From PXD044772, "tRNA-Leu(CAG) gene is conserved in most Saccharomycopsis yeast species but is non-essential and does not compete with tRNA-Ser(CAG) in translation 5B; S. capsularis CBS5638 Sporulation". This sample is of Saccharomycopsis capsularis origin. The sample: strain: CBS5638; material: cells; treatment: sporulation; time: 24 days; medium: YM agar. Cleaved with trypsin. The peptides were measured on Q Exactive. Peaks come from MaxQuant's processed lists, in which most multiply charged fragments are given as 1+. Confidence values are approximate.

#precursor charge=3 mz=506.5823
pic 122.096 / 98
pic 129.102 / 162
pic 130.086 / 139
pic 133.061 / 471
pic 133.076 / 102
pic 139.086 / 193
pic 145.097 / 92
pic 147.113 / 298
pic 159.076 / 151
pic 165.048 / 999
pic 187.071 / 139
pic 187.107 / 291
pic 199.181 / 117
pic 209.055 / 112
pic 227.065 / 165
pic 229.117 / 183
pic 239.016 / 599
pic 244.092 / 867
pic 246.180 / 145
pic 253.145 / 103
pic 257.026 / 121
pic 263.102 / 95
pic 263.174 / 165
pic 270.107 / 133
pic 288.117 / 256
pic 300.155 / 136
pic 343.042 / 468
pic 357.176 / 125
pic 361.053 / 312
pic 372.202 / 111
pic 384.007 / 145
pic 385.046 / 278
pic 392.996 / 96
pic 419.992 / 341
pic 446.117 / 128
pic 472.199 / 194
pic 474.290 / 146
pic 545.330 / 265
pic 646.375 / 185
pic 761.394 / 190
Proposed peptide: DQLDVDADTADLVK
Probability: 99%
PTMs: none
Formula: C63H104N16O27
Share of listed intensity explained: 38%
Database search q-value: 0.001
Protein match: Ribosomal 40S subunit protein S17B (DASC09_033100, A0AAV5QN69)
Observed mass: 1516.725 Da
Specificity: one end was not made by the enzyme
Fragment ions:
* 129.102 = y1-H2O
* 130.086 = y1-NH3
* 147.113 = y1
* 227.065 = b2-NH3
* 244.092 = b2
* 246.180 = y2
* 270.107 = int(ADT-H2O)
* 288.117 = int(ADT)
* 300.155 = int(ADL)
* 357.176 = b3
* 372.202 = y7-H2O(2+)
* 472.199 = b4
* 474.290 = y4
* 545.330 = y5
* 646.375 = y6
* 761.394 = y7